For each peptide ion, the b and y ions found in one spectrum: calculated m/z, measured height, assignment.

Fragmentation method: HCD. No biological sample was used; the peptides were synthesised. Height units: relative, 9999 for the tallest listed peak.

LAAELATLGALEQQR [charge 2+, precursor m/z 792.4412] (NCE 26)
175.1190|300 "y_1";
185.1284|700 "b_2";
256.1656|700 "b_3";
303.1775|500 "y_2";
385.2082|2300 "b_4";
431.2361|900 "y_3";
498.2922|1100 "b_5";
560.2787|1500 "y_4";
569.3293|900 "b_6";
600.3408|100 "y_11++";
670.3770|900 "b_7";
673.3628|1700 "y_5";
744.3999|1800 "y_6";
801.4213|9999 "y_7";
840.4825|400 "b_9";
911.5197|300 "b_10";
914.5054|2800 "y_8";
1015.5531|4299 "y_9";
1024.6038|100 "b_11";
1086.5902|3899 "y_10";
1199.6743|1300 "y_11";
1328.7168|300 "y_12";
1399.7540|200 "y_13"

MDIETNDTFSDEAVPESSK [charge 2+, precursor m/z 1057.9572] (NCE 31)
147.1128|200 "y_1";
234.1448|300 "y_2";
247.0747|1200 "b_2";
321.1768|1300 "y_3";
360.1588|700 "b_3";
450.2195|300 "y_4";
489.2014|300 "b_4";
547.2722|9999 "y_5";
590.2490|100 "b_5";
646.3406|700 "y_6";
717.3777|400 "y_7";
819.3189|100 "b_7";
846.4203|200 "y_8";
961.4473|300 "y_9";
1048.4794|700 "y_10";
1195.5477|400 "y_11";
1296.5955|300 "y_12";
1411.6223|200 "y_13";
1525.6653|200 "y_14";
1626.7129|300 "y_15"

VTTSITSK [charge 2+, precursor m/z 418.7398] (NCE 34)
147.1128|7001 "y_1";
201.1234|4699 "b_2";
234.1448|5497 "y_2";
302.1711|1700 "b_3";
335.1925|9999 "y_3";
448.2766|1999 "y_4";
535.3086|5000 "y_5";
636.3563|9501 "y_6";
737.4039|7402 "y_7"

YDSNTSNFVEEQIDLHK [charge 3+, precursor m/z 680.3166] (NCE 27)
147.1128|1000 "y_1";
279.0975|9198 "b_2";
284.1717|1700 "y_2";
313.1870|100 "y_5++";
366.1296|1000 "b_3";
377.2163|200 "y_6++";
397.2558|1500 "y_3";
441.7376|500 "y_7++";
480.1725|400 "b_4";
506.2589|800 "y_8++";
512.2827|2500 "y_4";
555.7931|800 "y_9++";
581.2202|600 "b_5";
625.3668|2099 "y_5";
629.3273|900 "y_10++";
686.3488|1100 "y_11++";
729.8648|3501 "y_12++";
753.4254|1800 "y_6";
780.3887|3798 "y_13++";
782.2952|800 "b_7";
837.4101|1999 "y_14++";
880.9261|9999 "y_15++";
882.4680|2800 "y_7";
938.4396|4599 "y_16++";
1011.5106|6201 "y_8";
1028.4320|300 "b_9";
1110.5790|2700 "y_9";
1257.6473|1000 "y_10";
1371.6903|600 "y_11";
1458.7223|300 "y_12";
1559.7700|100 "y_13"

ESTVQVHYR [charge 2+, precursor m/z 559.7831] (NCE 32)
175.1190|2099 "y_1";
217.0819|900 "b_2";
287.6584|100 "y_4++";
318.1296|1400 "b_3";
338.1823|3100 "y_2";
351.6877|1000 "y_5++";
401.2219|1600 "y_6++";
417.1980|400 "b_4";
451.7458|1700 "y_7++";
475.2412|6801 "y_3";
495.2618|1200 "y_8++";
545.2566|400 "b_5";
574.3096|6201 "y_4";
702.3682|9999 "y_5";
781.3839|200 "b_7";
801.4366|3200 "y_6";
902.4843|2300 "y_7";
989.5163|400 "y_8"

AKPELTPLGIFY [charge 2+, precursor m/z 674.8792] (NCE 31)
182.0812|3100 "y_1";
200.1394|1200 "b_2";
329.1496|9999 "y_2";
369.2133|300 "b_7++";
425.7553|200 "b_8++";
442.2336|200 "y_3";
454.2660|1000 "b_9++";
510.8080|500 "b_10++";
539.3188|400 "b_5";
584.3422|100 "b_11++";
640.3665|1300 "b_6";
709.3920|1200 "y_6";
810.4396|400 "y_7";
850.5033|500 "b_8";
907.5247|4899 "b_9";
1020.6088|6899 "b_10";
1149.6190|500 "y_10";
1167.6772|800 "b_11"

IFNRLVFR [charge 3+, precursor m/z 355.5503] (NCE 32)
175.1190|5800 "y_1";
322.1874|1600 "y_2";
402.7456|2400 "y_6++";
421.2558|1400 "y_3";
476.2798|9999 "y_7++";
531.3038|900 "b_4";
534.3398|2099 "y_4"

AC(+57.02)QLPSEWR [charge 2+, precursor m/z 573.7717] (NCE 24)
175.1190|200 "y_1";
232.0750|2500 "b_2";
337.6665|300 "y_5++";
360.1336|3601 "b_3";
361.1983|600 "y_2";
458.2378|200 "y_7++";
473.2177|2199 "b_4";
538.2531|800 "y_8++";
577.2729|200 "y_4";
674.3256|9999 "y_5";
787.4097|2400 "y_6";
915.4683|3601 "y_7"

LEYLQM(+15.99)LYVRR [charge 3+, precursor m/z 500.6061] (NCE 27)
175.1190|200 "y_1";
243.1339|1800 "b_2";
406.1973|200 "b_3";
427.2393|200 "y_6++";
491.2686|1100 "y_7++";
547.8106|1800 "y_8++";
629.3423|9999 "y_9++";
693.8635|4499 "y_10++"

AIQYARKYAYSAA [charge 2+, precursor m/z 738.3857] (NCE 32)
161.0921|3000 "y_2";
185.1284|4599 "b_2";
248.1241|4399 "y_3";
313.1870|9999 "b_3";
614.8273|4899 "b_10++";
646.3251|4499 "y_11++";
693.8619|3798 "b_12++";
702.8671|5297 "y_12++";
831.4835|3601 "b_7";
994.5469|4199 "b_8";
1000.5211|7699 "y_9";
1065.5840|4599 "b_9";
1163.5844|8197 "y_10";
1228.6473|5698 "b_10";
1291.6429|7499 "y_11"